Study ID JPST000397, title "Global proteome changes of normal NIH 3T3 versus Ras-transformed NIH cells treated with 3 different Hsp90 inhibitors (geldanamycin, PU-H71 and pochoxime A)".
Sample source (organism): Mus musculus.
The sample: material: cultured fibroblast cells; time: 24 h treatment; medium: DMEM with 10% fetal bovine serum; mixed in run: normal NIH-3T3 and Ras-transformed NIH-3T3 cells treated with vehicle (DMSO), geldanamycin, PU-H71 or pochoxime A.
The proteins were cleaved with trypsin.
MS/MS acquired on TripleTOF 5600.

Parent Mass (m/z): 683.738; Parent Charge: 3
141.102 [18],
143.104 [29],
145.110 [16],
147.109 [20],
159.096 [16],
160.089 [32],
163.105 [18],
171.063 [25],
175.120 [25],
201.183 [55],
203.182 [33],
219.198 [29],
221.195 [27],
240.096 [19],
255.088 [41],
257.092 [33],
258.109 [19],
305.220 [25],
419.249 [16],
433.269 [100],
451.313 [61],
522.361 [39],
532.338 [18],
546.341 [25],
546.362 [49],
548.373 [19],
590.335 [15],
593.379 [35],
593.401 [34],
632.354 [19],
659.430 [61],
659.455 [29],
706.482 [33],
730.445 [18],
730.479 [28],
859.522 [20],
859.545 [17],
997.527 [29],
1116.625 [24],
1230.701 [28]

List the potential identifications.
[iTRAQ8plex]-QLLAEQENIIAAK[iTRAQ8plex]
Chance of being right: 0.99

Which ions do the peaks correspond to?
b_1: 433.269
y_1: 451.313
y_2: 522.361
b_2: 546.362
y_3: 593.401
b_3: 659.430
y_4: 706.482
b_4: 730.479
b_5: 859.522
b_7: 1116.625

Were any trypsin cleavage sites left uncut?
No missed sites.